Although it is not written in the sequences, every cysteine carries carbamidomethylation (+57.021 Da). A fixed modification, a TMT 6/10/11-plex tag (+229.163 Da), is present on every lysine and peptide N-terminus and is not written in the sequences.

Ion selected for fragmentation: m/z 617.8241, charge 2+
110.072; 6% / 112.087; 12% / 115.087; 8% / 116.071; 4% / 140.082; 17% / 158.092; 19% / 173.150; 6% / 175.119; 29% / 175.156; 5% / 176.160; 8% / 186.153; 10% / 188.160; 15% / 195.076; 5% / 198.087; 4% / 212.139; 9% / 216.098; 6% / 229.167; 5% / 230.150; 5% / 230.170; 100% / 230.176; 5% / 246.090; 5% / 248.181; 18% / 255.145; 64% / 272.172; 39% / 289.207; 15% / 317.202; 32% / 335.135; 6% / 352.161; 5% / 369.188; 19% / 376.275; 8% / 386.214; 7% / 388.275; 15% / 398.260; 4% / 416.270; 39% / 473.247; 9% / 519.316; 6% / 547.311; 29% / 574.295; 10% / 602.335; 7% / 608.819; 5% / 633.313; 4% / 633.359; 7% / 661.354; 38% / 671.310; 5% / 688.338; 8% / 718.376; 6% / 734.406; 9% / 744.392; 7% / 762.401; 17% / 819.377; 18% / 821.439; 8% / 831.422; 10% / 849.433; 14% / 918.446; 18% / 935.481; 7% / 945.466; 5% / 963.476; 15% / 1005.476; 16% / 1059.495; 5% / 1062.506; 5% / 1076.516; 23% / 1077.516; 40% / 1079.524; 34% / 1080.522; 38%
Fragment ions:
175.119	y1
272.172	y2
386.214	y3
473.247	y4
574.295	y5
688.338	y6
819.377	y7
918.446	y8
317.202	b1
416.270	b2
547.311	b3
661.354	b4
762.401	b5
849.433	b6
963.476	b7
158.092	y1-NH3
255.145	y2-NH3
369.188	y3-NH3
671.310	y6-NH3
398.260	b2-H2O
744.392	b5-H2O
831.422	b6-H2O
945.466	b7-H2O
289.207	a1
388.275	a2
519.316	a3
633.359	a4
734.406	a5
821.439	a6
935.481	a7
608.819	prec-H2O++
198.087	int(NT-H2O)
216.098	int(NT)
246.090	int(MN)
112.087	imm(R-NH3)
230.170	tag ion
Potential peptides:
1. SVMNTSNPR: 99%
Explained intensity: 67%
Bonds covered: 8 of 8
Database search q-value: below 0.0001
Protein's organism: Homo sapiens

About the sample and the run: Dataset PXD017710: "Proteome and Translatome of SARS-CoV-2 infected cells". Species of origin: Homo sapiens. Conditions of this sample: run type: fraction series; material: cells; fraction: 4. Protein cleavage by trypsin. For these measurements the instrument was Q Exactive HF and fragmentation was done by HCD.